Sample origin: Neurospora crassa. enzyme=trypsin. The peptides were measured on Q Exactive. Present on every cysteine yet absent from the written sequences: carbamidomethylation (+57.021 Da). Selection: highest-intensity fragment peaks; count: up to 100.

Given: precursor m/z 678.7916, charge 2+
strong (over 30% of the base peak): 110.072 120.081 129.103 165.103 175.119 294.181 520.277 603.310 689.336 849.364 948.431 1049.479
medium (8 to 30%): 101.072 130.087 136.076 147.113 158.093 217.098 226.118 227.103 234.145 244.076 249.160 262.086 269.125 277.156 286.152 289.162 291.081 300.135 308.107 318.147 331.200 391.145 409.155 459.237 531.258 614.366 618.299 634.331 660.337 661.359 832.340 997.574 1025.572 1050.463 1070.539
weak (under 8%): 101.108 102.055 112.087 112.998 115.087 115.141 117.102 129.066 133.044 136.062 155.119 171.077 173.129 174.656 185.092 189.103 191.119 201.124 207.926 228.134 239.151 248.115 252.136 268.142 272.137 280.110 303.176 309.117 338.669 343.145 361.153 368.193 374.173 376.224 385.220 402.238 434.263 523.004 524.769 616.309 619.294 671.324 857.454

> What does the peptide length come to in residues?
The peptide has 11 residues.

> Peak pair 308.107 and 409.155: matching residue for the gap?
The separation is 101.048, consistent with threonine (T) at residue mass 101.048.

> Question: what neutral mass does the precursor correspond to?
M = (m/z − 1.00728) × 2 = 1355.569 Da.

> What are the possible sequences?
FCTVCASNQNR [99%]

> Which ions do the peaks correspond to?
101.072 imm Q
112.087 imm R-NH3
120.081 imm F
133.044 imm C(cam)
158.093 y1-NH3
175.119 y1
272.137 y2-NH3
280.110 a2
289.162 y2
308.107 b2
343.145 internal CTV-H2O
361.153 internal CTV
391.145 b3-H2O
409.155 b3
531.258 y4
618.299 y5
671.324 y6-H2O
689.336 y6
832.340 y7-NH3
849.364 y7
948.431 y8
1049.479 y9

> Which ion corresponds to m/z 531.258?
The peak at m/z 531.258 belongs to y4, i.e. the last 4 residues (NQNR), charge 1+.

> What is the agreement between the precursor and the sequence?
Calc. m/z 678.7928, error -1.8 ppm.

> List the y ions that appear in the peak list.
y1, y2, y4, y5, y6, y7, y8 and y9.